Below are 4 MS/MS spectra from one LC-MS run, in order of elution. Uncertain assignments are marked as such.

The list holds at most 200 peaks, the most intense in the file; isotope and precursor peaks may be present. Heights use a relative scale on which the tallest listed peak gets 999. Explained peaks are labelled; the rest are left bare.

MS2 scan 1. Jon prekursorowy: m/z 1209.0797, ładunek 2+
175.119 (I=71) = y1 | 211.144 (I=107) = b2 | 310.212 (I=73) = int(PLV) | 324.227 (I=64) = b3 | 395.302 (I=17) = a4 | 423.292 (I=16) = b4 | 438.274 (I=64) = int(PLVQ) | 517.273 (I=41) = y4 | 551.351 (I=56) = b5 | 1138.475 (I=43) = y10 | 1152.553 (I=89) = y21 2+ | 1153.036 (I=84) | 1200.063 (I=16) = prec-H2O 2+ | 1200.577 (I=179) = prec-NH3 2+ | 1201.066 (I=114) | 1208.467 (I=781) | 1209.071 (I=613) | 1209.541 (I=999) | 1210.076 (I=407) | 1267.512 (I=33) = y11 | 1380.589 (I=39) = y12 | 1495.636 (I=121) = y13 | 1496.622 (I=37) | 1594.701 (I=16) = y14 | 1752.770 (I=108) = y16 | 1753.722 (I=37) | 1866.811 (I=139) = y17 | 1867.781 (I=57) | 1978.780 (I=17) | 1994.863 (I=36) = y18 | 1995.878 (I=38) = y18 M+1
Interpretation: IPLVQNGTVDLEC[+57.0215]GSTTN[+0.9840]NVER
Assignment confidence: 90%
Next best: -
PTMs: carbamidomethylation on C13 and deamidation on N18 | Elemental formula: C99H165N29O39S | Neutral mass: 2416.145 Da

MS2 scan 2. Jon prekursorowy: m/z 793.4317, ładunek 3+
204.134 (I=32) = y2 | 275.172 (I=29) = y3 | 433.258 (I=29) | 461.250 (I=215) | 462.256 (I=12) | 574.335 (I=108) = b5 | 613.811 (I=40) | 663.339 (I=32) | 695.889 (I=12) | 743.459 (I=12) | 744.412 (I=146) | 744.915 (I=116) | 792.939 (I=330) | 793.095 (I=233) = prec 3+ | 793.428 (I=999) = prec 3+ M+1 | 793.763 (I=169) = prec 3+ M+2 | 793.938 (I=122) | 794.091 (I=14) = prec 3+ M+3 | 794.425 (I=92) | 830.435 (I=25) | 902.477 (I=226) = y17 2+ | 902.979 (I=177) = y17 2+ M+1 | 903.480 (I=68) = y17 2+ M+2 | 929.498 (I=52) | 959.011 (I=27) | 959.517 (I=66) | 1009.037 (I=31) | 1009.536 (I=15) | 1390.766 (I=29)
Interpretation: LLPSYSTERVSAAREIISEAGK selected as M+1
Assignment confidence: 35%
Next best: none of these, probability 65%
Neutral mass: 2377.273 Da (M+1 peak)

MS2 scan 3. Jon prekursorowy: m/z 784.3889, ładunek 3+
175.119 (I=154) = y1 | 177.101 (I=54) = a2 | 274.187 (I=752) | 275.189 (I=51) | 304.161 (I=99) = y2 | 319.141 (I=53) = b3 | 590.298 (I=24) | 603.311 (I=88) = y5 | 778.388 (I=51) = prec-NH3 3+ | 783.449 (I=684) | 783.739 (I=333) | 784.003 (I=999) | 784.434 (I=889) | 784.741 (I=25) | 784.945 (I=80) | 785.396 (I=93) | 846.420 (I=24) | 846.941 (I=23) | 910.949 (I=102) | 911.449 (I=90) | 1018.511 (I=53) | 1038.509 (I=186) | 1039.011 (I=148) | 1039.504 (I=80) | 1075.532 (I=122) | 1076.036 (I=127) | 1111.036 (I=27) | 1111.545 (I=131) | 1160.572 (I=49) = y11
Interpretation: GFNLEC[+57.0215]LDLKMNGAAIAIDER selected as M+1
Assignment confidence: 80%
Next best: GFDLEC[+57.0215]LDLKMNGAAIAIDER, probability 5%
Neutral mass: 2350.145 Da (M+1 peak)

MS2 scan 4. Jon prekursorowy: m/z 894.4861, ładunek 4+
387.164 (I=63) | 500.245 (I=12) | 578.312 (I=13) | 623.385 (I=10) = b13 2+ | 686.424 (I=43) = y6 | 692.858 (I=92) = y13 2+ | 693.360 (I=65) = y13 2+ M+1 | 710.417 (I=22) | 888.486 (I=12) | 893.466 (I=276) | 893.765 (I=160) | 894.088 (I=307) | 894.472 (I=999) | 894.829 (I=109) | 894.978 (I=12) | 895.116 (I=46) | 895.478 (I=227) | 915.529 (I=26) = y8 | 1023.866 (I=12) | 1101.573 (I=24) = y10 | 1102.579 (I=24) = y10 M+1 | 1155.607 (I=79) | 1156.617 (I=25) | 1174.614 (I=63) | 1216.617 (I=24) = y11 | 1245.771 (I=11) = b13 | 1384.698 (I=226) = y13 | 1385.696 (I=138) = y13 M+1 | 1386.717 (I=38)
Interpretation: IKAGVPVPLVEAAIVDGEGNFLPADGETQGELVLR selected as M+1
Assignment confidence: 50%
Next best: IKAGVPVPLVEAAIIDGDGNFLPADGETQGELVLR selected as M+1, probability 10%; none of these, probability 40%
Neutral mass: 3573.915 Da (M+1 peak)

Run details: Biological source: Pseudomonas putida KT2440. Sample conditions: strain: PaW85 (KT2440 isogenic); material: whole cells; genotype: truA deletion; medium: M9 glucose + casamino acids; time: mid-log phase. Proteins were proteolysed with trypsin. The experiment used LTQ Orbitrap XL as its mass spectrometer.